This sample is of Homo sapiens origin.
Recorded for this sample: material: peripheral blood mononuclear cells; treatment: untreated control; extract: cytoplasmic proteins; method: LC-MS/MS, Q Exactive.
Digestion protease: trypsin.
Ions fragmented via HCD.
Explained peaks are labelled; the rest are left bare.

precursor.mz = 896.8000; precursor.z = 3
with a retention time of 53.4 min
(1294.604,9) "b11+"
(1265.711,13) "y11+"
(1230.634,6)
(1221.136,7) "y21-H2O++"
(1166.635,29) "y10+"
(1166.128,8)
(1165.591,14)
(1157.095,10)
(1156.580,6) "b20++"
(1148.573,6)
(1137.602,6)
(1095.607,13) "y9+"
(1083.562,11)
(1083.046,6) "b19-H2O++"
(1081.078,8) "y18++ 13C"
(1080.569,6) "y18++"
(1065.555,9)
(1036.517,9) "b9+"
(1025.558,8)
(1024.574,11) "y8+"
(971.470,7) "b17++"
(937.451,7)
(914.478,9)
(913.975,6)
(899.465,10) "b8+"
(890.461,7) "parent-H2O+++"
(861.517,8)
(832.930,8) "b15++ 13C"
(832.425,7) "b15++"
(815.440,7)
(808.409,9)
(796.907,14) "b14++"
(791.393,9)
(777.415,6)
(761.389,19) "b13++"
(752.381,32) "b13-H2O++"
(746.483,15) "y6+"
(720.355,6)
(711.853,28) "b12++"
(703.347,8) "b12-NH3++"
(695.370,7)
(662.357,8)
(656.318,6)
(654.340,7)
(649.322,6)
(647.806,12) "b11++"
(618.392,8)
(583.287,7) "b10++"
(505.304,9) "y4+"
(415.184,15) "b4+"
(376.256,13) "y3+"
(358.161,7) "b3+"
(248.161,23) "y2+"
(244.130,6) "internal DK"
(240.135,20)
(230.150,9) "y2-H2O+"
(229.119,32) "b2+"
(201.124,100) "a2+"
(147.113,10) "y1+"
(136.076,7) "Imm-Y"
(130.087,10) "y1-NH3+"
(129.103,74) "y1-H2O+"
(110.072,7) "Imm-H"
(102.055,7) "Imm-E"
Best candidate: DLEGLSQRHEEKVAAYDKLEKTK as its M+1 isotope - 90%
Mods: none; Formula: C116H191N33O40; Residues whose order the peaks leave open: D1-L2, S6-R8, Y16-D17, K18-L19